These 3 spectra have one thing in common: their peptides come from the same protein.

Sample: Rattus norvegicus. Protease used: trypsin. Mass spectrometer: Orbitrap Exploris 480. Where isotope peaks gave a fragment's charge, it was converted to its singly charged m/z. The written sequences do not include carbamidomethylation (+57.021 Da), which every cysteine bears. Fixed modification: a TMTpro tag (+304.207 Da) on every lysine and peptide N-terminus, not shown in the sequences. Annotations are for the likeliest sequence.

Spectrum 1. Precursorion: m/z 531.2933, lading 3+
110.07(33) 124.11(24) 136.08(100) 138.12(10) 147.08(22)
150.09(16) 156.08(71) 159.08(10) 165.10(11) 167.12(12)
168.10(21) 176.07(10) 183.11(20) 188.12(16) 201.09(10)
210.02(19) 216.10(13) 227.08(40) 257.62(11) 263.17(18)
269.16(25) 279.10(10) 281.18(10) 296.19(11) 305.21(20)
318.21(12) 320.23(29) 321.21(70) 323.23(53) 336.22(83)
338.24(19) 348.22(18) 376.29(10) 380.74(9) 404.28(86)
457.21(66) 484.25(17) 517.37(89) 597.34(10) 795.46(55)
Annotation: 156.08 [y1], 269.16 [y2], 484.25 [y4], 597.34 [y5], 404.28 [b1], 517.37 [b2], 795.46 [b4], 376.29 [a1], 201.09 [AE internal], 216.10 [SQ internal], 279.10 [YD internal], 110.07 [imm. H], 136.08 [imm. Y], 305.21 [intact tag]
Rank 1: VLYDAEISQIH (high)

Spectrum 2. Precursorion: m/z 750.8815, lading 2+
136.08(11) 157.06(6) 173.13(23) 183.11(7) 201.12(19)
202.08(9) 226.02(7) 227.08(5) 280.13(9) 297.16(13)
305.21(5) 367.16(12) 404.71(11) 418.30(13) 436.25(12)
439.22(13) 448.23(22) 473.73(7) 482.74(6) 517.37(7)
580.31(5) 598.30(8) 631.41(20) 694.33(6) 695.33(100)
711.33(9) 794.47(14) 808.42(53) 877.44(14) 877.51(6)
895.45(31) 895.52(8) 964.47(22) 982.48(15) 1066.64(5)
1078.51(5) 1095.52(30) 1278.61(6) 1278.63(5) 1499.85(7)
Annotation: 436.25 [b1], 580.31 [b3], 695.33 [b4], 808.42 [b5], 895.45 [b6], 982.48 [b7], 877.44 [b6-H2O], 964.47 [b7-H2O], 1078.51 [b8-H2O], 1278.63 [b10-H2O], 173.13 [LS-CO internal], 183.11 [LS-H2O internal], 201.12 [LS internal], 202.08 [SN internal], 305.21 [intact tag]
Rank 1: MSGDLSSNVTVS (high)

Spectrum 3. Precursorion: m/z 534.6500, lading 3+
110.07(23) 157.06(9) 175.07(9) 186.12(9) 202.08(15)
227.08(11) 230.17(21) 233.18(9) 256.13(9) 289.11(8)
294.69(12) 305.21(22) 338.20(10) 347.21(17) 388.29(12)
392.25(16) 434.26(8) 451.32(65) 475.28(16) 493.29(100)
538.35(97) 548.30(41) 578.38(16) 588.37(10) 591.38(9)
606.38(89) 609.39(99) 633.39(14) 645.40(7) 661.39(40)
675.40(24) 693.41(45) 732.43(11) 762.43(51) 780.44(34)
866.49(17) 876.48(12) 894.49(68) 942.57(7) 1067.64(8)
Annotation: 451.32 [y1], 538.35 [y2], 609.39 [y3], 392.25 [b1], 493.29 [b2], 606.38 [b3], 693.41 [b4], 780.44 [b5], 894.49 [b6], 591.38 [y3-H2O], 475.28 [b2-H2O], 588.37 [b3-H2O], 675.40 [b4-H2O], 762.43 [b5-H2O], 876.48 [b6-H2O], 578.38 [a3], 866.49 [a6], 157.06 [SS-H2O internal], 175.07 [SS internal], 202.08 [SN internal], 289.11 [SSN internal], 305.21 [intact tag]
Rank 1: STISSNVASK (high)

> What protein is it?
Keratin, type II cytoskeletal 2 epidermal (KRT2, P35908, Homo sapiens).

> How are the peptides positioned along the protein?
VLYDAEISQIH (315-325), MSGDLSSNVTVS (491-502), STISSNVASK (506-515).

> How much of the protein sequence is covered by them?
Out of 639 residues, 33; that is 5%.